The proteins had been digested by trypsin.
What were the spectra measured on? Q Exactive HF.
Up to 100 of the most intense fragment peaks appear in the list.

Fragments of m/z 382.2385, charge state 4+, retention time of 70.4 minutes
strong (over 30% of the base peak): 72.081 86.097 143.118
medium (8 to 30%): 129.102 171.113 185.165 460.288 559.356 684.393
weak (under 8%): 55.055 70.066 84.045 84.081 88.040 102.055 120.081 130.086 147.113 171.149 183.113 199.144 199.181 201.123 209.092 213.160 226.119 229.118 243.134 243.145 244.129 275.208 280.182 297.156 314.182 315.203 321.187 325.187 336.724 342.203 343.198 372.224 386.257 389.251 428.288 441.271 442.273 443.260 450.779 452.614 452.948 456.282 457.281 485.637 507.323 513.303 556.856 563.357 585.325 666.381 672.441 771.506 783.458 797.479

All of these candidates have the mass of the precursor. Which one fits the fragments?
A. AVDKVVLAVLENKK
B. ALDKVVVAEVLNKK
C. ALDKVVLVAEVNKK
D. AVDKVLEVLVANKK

Pick D, AVDKVLEVLVANKK.

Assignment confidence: very strong
Ions assigned:
  72.081 immonium V
  84.045 immonium E-H2O
  84.081 immonium K-NH3
  86.097 immonium L/I
  88.040 immonium D
  102.055 immonium E
  129.102 y1-H2O+
  130.086 y1-NH3+
  143.118 a2+
  147.113 y1+
  171.113 b2+
  185.165 int(VL-CO)
  201.123 int(EV-CO)
  213.160 int(VL)
  229.118 int(EV)
  243.134 int(LE)
  243.145 int(NK)
  244.129 int(DK)
  275.208 y2+
  280.182 y5++
  314.182 int(ANK)
  336.724 y6++
  342.203 int(VLE)
  343.198 int(VDK)
  372.224 y3-NH3+
  386.257 y7++
  389.251 y3+
  441.271 int(VLEV)
  443.260 y4-NH3+
  450.779 y8++
  452.614 y12+++
  452.948 y12+++ isotope
  456.282 int(DKVL)
  460.288 y4+
  485.637 y13+++
  507.323 y9++
  513.303 b5+
  556.856 y10++
  559.356 y5+
  672.441 y6+
  771.506 y7+